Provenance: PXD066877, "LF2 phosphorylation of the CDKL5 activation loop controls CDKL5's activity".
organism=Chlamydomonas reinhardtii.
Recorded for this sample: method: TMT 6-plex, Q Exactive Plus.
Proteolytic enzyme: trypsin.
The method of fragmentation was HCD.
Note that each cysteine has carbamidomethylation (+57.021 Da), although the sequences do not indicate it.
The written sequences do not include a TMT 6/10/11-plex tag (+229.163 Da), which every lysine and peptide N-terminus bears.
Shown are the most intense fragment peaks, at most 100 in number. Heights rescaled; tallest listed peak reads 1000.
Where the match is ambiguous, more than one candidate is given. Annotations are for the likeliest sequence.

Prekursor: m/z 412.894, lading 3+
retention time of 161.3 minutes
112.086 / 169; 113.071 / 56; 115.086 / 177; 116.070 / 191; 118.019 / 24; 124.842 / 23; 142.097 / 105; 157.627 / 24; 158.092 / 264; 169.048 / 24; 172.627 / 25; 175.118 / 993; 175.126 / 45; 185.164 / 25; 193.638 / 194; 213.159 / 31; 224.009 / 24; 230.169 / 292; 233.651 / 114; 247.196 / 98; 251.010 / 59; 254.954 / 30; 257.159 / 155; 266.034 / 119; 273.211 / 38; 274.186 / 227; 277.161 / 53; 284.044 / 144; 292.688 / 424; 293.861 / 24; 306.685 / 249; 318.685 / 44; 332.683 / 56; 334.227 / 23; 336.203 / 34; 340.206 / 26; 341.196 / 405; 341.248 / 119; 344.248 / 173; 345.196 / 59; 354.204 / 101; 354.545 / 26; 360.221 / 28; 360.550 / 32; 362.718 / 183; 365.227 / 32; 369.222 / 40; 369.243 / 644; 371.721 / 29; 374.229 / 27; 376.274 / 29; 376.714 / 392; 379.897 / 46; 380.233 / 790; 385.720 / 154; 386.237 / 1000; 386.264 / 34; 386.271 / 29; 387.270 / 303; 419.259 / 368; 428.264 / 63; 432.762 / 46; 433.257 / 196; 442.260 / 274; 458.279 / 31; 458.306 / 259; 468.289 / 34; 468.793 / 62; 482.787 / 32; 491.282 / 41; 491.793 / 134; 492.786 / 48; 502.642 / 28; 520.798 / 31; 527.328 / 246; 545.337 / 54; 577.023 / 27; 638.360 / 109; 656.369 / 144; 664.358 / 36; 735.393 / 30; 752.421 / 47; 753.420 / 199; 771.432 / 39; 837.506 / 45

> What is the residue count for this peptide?
A total of 8 residues.

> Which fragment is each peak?
* 112.086 = immonium R-NH3
* 158.092 = y1-NH3
* 175.118 = y1
* 185.164 = internal LV-CO
* 193.638 = b1²⁺
* 213.159 = internal LV
* 230.169 = tag ion
* 233.651 = b2-NH3²⁺
* 257.159 = y2-NH3
* 274.186 = y2
* 306.685 = b3²⁺
* 341.196 = b4-H3PO4²⁺
* 376.714 = b5-H3PO4²⁺
* 380.233 = parent-H3PO4³⁺
* 386.271 = b1
* 387.270 = y3
* 433.257 = b6-H3PO4²⁺
* 458.306 = y4
* 482.787 = b7-H3PO4²⁺
* 527.328 = y5-H3PO4
* 656.369 = y6-H3PO4
* 752.421 = b5-H3PO4
* 753.420 = y7-H3PO4

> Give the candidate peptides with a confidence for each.
- RPES[+79.9663]ALVR	0.99

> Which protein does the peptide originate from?
EF-hand domain-containing protein (CHLRE_03g144607v5, A0A2K3DV58), residues 1789 to 1796.